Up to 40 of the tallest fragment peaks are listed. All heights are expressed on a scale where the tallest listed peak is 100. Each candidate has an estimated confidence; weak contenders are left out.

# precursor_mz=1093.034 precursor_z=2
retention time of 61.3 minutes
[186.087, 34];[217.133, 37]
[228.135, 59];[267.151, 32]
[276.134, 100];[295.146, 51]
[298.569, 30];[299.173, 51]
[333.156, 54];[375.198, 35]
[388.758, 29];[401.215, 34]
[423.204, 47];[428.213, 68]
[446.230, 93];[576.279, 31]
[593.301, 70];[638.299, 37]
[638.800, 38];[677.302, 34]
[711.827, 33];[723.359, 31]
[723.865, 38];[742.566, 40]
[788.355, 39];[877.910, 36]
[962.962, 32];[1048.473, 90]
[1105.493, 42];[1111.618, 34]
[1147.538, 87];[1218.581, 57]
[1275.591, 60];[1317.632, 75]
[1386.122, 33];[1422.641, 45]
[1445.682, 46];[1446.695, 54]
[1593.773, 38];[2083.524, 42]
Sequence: GLPFGC[+57.0215]SKEEIVQFFQGLE
Match probability: 0.90
Molecular formula: C100H149N23O30S | Monoisotopic mass: 2184.0561 Da | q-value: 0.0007 | Organism: Homo sapiens | Residues whose order the peaks leave open: G1-E10, Q16-G17, L18-E19
Fragment annotation:
| m/z | ion |
|---|---|
| 299.173 | QGL internal |
| 333.156 | FQG internal |
| 375.198 | VQF internal |
| 423.204 | QFF internal |
| 428.213 | y4-H2O |
| 446.230 | y4 |
| 593.301 | y5 |
| 677.302 | PFGC[+57.0215]SK internal |
| 723.359 | b13^2 |
| 723.865 | b13^2 iso1 |
| 962.962 | b17^2 |
| 1105.493 | b10 |
| 1218.581 | b11 |
| 1317.632 | b12 |
| 1445.682 | b13 |
| 1446.695 | b13 iso1 |

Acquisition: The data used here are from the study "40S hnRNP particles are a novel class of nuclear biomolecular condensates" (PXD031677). The sample under study is from Homo sapiens. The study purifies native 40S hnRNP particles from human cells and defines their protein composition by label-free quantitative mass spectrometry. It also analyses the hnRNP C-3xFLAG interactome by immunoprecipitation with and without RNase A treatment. The enzyme used for digestion was trypsin.